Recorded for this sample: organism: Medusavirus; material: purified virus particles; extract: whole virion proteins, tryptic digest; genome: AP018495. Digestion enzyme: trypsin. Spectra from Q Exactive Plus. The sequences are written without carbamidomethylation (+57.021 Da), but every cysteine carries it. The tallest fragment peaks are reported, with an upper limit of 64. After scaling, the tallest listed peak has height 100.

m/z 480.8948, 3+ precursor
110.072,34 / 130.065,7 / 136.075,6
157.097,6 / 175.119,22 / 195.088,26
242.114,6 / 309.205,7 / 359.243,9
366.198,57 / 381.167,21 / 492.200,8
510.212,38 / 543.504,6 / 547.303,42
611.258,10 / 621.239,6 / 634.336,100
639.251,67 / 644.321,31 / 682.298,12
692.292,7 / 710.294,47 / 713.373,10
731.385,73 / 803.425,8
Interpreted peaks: 175.119: y1 +R | 359.243: y3 +LA | 547.303: y5 +GM | 634.336: y6 +S | 731.385: y7 +P | 366.198: y7++ | 195.088: b2 +HG | 381.167: b3 +W | 510.212: b4 +E | 639.251: b5 +E | 710.294: b6 +A | 713.373: y7-H2O | 492.200: b4-H2O | 621.239: b5-H2O | 692.292: b6-H2O | 611.258: a5 | 682.298: a6 | 242.114: int PSG | 110.072: Imm-H
Top candidate: HGWEEAPSGMLAR (0.99)
Calculated monoisotopic mass: 1439.6616 Da | Error: +0.7 ppm | Share of listed intensity explained: 90% | Bonds covered: 9 of 12 | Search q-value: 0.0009 | Measured neutral mass: 1439.663 Da | Order not fixed by the main ion series: H1-G2, G9-M10, L11-A12